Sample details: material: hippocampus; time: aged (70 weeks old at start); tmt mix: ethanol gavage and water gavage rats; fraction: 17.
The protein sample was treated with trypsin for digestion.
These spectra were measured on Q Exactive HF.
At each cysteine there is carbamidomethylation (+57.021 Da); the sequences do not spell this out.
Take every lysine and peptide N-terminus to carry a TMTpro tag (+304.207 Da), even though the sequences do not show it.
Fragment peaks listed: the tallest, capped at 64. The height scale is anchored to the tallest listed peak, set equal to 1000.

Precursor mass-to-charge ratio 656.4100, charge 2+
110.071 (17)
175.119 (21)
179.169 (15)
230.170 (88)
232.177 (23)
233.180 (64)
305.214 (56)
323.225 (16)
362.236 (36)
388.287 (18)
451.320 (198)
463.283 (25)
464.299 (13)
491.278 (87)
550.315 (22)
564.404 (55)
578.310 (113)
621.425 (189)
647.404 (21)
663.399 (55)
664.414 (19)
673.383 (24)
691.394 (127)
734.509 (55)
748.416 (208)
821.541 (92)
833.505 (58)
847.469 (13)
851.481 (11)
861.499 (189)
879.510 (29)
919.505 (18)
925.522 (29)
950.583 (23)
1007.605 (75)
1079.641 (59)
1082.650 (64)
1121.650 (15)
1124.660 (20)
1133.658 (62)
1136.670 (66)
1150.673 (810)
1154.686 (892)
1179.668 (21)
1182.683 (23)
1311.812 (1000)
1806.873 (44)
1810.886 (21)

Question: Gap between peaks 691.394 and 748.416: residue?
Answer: A gap of 57.022 fits glycine (G), residue mass 57.021.

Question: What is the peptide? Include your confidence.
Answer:
1. GESLGIK: 0.99

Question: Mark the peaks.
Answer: y1 451.320 | y2 564.404 | y3 621.425 | y4 734.509 | y5 821.541 | y6 950.583 | b1 362.236 | b2 491.278 | b3 578.310 | b4 691.394 | b5 748.416 | b6 861.499 | b4-H2O 673.383 | a2 463.283 | a3 550.315 | a4 663.399 | a6 833.505 | p-H2O 2+ 647.404 | p 1311.812 | whole tag 305.214

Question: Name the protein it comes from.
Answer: Cysteine and glycine-rich protein 1 (Csrp1, P47875), residues 85 to 91.

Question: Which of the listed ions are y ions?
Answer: y1, y2, y3, y4, y5 and y6.